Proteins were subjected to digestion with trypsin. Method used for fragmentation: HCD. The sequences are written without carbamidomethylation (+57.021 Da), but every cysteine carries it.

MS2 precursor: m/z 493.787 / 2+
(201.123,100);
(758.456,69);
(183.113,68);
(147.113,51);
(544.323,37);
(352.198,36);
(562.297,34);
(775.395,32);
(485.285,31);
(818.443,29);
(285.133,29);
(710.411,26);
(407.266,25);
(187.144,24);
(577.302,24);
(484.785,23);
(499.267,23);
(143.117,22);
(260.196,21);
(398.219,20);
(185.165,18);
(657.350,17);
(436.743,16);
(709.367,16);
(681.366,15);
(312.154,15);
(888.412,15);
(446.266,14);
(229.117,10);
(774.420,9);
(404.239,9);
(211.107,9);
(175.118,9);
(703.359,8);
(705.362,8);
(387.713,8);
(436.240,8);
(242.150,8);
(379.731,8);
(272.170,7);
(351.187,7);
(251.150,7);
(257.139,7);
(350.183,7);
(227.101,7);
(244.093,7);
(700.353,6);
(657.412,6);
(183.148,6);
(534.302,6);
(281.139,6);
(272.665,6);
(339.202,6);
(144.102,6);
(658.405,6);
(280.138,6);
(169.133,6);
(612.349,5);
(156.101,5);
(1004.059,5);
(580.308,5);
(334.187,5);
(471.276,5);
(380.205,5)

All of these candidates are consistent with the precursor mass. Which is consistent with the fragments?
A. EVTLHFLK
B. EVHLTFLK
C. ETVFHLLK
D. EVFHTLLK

A, EVTLHFLK.

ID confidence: near certain
Marked peaks: 147.113 is y1; 201.123 is a2; 211.107 is b2-H2O; 229.117 is b2; 260.196 is y2; 272.665 is y4^2; 312.154 is b3-H2O; 334.187 is internal-TLH-H2O; 352.198 is internal-TLH; 379.731 is y6^2; 398.219 is internal-LHF; 407.266 is y3; 484.785 is precursor-H2O^2; 499.267 is internal-TLHF; 544.323 is y4; 562.297 is b5-H2O; 580.308 is b5; 657.412 is y5; 709.367 is b6-H2O; 758.456 is y6